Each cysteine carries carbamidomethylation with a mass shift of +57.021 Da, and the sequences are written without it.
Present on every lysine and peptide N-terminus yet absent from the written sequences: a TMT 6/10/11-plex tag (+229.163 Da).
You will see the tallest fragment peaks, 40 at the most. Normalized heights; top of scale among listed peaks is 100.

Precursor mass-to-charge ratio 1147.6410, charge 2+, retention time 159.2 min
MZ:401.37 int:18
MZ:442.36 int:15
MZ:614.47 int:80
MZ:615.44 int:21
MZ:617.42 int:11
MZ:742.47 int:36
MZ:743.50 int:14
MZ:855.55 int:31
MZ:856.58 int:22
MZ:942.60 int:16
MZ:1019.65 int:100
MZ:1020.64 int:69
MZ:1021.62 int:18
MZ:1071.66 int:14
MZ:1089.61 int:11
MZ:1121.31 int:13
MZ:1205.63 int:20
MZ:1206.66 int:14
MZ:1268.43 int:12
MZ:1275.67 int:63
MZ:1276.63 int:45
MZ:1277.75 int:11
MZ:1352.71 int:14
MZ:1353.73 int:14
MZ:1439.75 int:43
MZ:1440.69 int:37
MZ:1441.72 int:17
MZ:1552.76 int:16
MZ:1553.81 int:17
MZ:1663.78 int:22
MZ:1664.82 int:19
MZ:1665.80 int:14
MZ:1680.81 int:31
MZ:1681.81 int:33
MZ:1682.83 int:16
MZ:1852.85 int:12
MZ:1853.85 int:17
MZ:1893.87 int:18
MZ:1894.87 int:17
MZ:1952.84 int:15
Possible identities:
#1 IVGDQISFADYNLLDLLR: strong
Calculated mass: 2293.2521 Da
Observed mass: 2293.267 Da
Cleavage: one end was not made by the enzyme
Labelled peaks: {"y3": 401.37, "y7": 856.58, "y8": 1019.65, "y10": 1205.63, "y11": 1352.71, "y12": 1439.75, "y14": 1680.81, "y16": 1852.85, "b2": 442.36, "b4": 614.47, "b6": 855.55, "b7": 942.60, "b8": 1089.61, "b10": 1275.67, "b15": 1893.87, "b8-18": 1071.66, "y6 or b5": 742.47, "b12 or y13": 1552.76, "b4 isotope": 615.44, "y8 isotope": 1020.64, "y10 isotope": 1206.66, "b10 isotope": 1276.63, "y11 isotope": 1353.73, "y12 isotope": 1440.69, "y14 isotope": 1681.81, "b15 isotope": 1894.87}

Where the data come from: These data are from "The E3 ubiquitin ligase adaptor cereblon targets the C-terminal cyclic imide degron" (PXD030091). The study's record names Homo sapiens and Bos taurus. The study maps C-terminal cyclic imide post-translational modifications in proteins and tests whether the E3 ligase adaptor cereblon recognises them as degrons. Proteomes of tissues (red blood cells, bovine lens) and human cell lines were profiled by TMT-labelled quantitative proteomics to see how cereblon regulates these modifications globally. Conditions of this sample: material: eye lens; extract: tryptic peptides, high-pH reversed-phase fraction; fraction: 4. The digest was prepared with trypsin. Instrument: Orbitrap Fusion Lumos (fragmentation by CID). Fragment tolerance: 0.5 m/z.